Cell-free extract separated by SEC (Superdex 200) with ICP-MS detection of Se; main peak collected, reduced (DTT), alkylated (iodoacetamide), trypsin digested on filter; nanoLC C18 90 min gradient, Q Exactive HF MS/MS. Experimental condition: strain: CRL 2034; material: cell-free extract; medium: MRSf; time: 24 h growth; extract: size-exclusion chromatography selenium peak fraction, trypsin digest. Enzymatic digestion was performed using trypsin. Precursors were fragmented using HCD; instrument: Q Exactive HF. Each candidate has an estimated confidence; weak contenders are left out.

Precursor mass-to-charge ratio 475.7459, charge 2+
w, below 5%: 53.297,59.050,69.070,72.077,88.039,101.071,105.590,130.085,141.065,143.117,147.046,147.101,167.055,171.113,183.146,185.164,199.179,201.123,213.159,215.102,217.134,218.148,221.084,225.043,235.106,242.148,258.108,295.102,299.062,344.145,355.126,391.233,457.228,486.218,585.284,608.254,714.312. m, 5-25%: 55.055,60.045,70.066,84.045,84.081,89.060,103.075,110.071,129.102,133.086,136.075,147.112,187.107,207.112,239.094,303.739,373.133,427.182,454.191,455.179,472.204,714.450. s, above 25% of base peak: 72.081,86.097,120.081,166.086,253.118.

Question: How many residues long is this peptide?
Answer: It contains 8 residues.

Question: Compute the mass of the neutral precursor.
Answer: M = (m/z − 1.00728) × 2 = 949.477 Da.

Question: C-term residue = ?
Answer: F, that is, phenylalanine.

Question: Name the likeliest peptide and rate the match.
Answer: QEDVIISF (high, 98%)

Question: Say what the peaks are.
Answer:
L/I immonium 86.097
y1 166.086
V immonium 72.081
F immonium 120.081
y2 253.118
S immonium 60.045
E-H2O immonium 84.045
b4 472.204
b3 373.133
b4-H2O 454.191
b4-NH3 455.179
int. DV-CO 187.107
a1 101.071
y2-H2O 235.106
b2 258.108
int. VI-CO 185.164
int. IS 201.123
int. EDV 344.145
int. VI 213.159
int. DV 215.102
b5 585.284
int. EDVI 457.228
b3-H2O 355.126
D immonium 88.039

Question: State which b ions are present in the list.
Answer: b2, b3, b4 and b5.